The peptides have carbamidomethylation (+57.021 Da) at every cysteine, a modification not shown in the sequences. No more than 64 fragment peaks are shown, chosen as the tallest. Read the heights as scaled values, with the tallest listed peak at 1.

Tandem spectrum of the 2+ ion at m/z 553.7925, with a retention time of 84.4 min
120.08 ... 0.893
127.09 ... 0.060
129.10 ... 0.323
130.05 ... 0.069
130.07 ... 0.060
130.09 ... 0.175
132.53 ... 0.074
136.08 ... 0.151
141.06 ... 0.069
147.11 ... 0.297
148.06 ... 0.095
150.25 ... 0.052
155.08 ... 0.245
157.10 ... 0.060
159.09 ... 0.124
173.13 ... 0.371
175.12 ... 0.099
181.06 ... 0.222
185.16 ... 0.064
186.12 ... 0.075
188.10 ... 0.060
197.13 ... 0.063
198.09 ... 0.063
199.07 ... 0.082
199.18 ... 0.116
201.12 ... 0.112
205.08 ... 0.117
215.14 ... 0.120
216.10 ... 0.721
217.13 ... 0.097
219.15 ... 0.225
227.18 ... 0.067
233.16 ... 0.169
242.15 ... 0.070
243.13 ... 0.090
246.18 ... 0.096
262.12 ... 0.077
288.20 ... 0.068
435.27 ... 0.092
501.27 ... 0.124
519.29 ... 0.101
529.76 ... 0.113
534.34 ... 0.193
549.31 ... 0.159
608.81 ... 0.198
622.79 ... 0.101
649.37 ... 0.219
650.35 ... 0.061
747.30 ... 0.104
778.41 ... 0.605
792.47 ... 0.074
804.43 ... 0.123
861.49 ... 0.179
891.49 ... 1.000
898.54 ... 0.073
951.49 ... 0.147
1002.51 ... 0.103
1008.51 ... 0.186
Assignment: SQLEDVFLR [confident, 99%]
Mass error: -5.7 ppm
Bond coverage: 7 of 8
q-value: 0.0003
Observed mass: 1105.570 Da
Matched peaks:
120.08 ... 0.893 = imm(F)
127.09 ... 0.060 = ?
129.10 ... 0.323 = ?
130.05 ... 0.069 = ?
130.07 ... 0.060 = ?
130.09 ... 0.175 = ?
132.53 ... 0.074 = ?
136.08 ... 0.151 = ?
141.06 ... 0.069 = ?
147.11 ... 0.297 = ?
148.06 ... 0.095 = ?
150.25 ... 0.052 = ?
155.08 ... 0.245 = ?
157.10 ... 0.060 = ?
159.09 ... 0.124 = ?
173.13 ... 0.371 = ?
175.12 ... 0.099 = y1
181.06 ... 0.222 = ?
185.16 ... 0.064 = ?
186.12 ... 0.075 = ?
188.10 ... 0.060 = a2
197.13 ... 0.063 = ?
198.09 ... 0.063 = b2-H2O
199.07 ... 0.082 = b2-NH3
199.18 ... 0.116 = ?
201.12 ... 0.112 = ?
205.08 ... 0.117 = ?
215.14 ... 0.120 = internal LE-CO
216.10 ... 0.721 = b2
217.13 ... 0.097 = ?
219.15 ... 0.225 = ?
227.18 ... 0.067 = ?
233.16 ... 0.169 = ?
242.15 ... 0.070 = internal QL
243.13 ... 0.090 = internal LE
246.18 ... 0.096 = ?
262.12 ... 0.077 = ?
288.20 ... 0.068 = y2
435.27 ... 0.092 = y3
501.27 ... 0.124 = y8-H2O++
519.29 ... 0.101 = ?
529.76 ... 0.113 = ?
534.34 ... 0.193 = y4
549.31 ... 0.159 = ?
608.81 ... 0.198 = ?
622.79 ... 0.101 = ?
649.37 ... 0.219 = y5
650.35 ... 0.061 = ?
747.30 ... 0.104 = ?
778.41 ... 0.605 = y6
792.47 ... 0.074 = ?
804.43 ... 0.123 = ?
861.49 ... 0.179 = ?
891.49 ... 1.000 = y7
898.54 ... 0.073 = ?
951.49 ... 0.147 = ?
1002.51 ... 0.103 = y8-NH3
1008.51 ... 0.186 = ?

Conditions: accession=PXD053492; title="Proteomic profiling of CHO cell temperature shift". Material from Cricetulus griseus was analysed. The sample: strain: CHO-K1 (monoclonal antibody producing); material: cells; medium: SFM-II; treatment: temperature shift to 31 °C. Peptides were produced with trypsin as the protease. Instrument: Orbitrap Eclipse; fragmentation: HCD.